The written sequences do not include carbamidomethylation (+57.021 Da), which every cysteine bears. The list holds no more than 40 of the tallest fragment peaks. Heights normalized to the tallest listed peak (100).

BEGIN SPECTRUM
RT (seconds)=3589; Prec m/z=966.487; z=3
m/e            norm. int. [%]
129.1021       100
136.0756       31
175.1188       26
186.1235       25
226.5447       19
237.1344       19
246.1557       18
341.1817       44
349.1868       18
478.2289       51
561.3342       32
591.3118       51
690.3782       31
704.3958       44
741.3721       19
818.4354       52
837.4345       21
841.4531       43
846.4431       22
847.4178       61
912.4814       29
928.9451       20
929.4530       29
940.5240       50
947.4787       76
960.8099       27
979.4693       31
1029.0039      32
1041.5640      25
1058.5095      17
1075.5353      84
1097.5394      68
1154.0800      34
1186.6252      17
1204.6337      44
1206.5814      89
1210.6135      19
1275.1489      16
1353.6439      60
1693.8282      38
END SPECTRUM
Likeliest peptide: YGKEIIHVTYPDKFMQEQETTIAR
P(correct): 0.99
Mods: none | Monoisotopic mass: 2896.4429 Da | Matched intensity: 90% | Cleavages seen: 18 of 23 | Protein: DUF3798 domain-containing protein (Ferpe_1690, H9UE05) | Position in protein: 49-72 | Order not fixed by the main ion series: Y1-K3, P11-D12, T20-I22
Ions assigned:
1206.5814 y10
1075.5353 y9
947.4787 y8
1097.5394 y18 2+
847.4178 y14 2+
1353.6439 y11
818.4354 y7
591.3118 b5
478.2289 b4
940.5240 b8
341.1817 int(PDK)
1204.6337 b10
704.3958 b6
841.4531 b7
1693.8282 y14
1154.0800 y19 2+
1029.0039 y17 2+
561.3342 y5
136.0756 Imm-Y
979.4693 y16 2+
690.3782 y6
929.4530 y15 2+ isotope
960.8099 parent-NH3 3+
175.1188 y1
1041.5640 b9
186.1235 int(GK)
846.4431 b14 2+
837.4345 b14-H2O 2+
928.9451 y15 2+
1210.6135 y20 2+
741.3721 y12 2+
237.1344 int(HV)
246.1557 y2
349.1868 b3
1186.6252 b10-H2O
1058.5095 y9-NH3
1275.1489 y21 2+

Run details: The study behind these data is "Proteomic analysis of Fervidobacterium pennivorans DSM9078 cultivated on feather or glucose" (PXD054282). Sample species: Fervidobacterium pennivorans DSM 9078. The sample: strain: DSM 9078; genome: CP003260. The digesting enzyme was trypsin. The instrument was Orbitrap Exploris 480.